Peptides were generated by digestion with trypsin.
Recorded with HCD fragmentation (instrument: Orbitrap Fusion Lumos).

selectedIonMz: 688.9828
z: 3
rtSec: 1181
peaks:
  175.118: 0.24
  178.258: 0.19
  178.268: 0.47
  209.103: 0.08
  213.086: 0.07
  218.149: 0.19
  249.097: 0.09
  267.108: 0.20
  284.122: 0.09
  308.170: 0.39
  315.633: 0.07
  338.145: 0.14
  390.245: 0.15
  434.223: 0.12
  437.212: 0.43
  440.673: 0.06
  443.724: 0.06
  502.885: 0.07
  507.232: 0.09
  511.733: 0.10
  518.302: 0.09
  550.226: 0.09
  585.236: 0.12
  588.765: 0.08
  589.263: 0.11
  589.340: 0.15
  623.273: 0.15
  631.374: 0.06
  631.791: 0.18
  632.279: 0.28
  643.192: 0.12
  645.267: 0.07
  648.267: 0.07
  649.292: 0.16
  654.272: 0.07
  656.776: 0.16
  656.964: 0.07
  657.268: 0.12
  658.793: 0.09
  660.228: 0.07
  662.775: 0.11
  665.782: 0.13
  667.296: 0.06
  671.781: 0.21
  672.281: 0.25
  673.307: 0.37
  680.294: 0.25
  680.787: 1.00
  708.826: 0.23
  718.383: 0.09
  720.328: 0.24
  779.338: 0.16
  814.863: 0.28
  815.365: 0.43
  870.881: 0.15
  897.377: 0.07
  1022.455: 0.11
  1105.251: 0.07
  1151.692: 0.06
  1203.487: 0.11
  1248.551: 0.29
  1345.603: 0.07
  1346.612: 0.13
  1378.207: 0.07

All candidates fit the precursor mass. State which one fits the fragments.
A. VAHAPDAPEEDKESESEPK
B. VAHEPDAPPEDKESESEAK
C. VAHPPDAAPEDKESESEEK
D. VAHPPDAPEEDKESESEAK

B, i.e. VAHEPDAPPEDKESESEAK. Matched b and y ions: 2 for A, 14 for B, 1 for C and 6 for D.

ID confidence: near certain
Fragment annotation:
y(2) 218.15
y(4) 434.22
y(7) 779.34
y(9) 1022.46
y(9)^2 511.73
y(11) 1248.55
y(12) 1345.60
y(12)^2 673.31
y(13)^2 708.83
y(15)^2 814.86
y(17)^3 632.28
b(3) 308.17
b(4) 437.21
b(6) 649.29
b(7) 720.33
y(4)-17^2 209.10
internal PDA 284.12
internal AHE 338.15
y(15)^2 iso1 815.37